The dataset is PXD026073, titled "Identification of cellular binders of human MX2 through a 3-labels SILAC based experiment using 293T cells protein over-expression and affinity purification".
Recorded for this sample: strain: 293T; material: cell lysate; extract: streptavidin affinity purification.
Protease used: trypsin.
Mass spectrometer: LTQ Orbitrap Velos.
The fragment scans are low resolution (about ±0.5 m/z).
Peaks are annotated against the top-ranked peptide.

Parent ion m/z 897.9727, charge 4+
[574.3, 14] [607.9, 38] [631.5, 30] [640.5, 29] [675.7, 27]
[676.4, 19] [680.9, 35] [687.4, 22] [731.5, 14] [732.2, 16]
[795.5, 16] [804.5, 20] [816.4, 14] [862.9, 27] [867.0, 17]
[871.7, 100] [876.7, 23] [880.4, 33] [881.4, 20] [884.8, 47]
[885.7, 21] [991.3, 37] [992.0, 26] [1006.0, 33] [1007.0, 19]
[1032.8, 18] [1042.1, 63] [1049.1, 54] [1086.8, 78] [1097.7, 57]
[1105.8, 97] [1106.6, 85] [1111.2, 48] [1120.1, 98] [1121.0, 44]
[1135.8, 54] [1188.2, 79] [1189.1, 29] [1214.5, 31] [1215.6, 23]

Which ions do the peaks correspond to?
b19^2 = 1120.1 | b20^2 = 1188.2 | b28^3 = 1086.8 | y17^2 = 1042.1 | b27^3 = 1049.1 | y28^3 or b29^3 = 1135.8 | y10^2 = 607.9 | y16^2 = 991.3 | b26^3 = 1006.0 | y10 = 1214.5 | b11^2 = 640.5 | y10 13C = 1215.6 | y5 = 687.4 | b14^2 or y20^3 = 804.5 | y6 = 816.4 | y4 = 574.3

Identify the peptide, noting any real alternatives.
IASHYYITNDTVQTYNQLLK[Label:13C(6)15N(2)]PTLSEIELFR[Label:13C(6)15N(4)] 0.99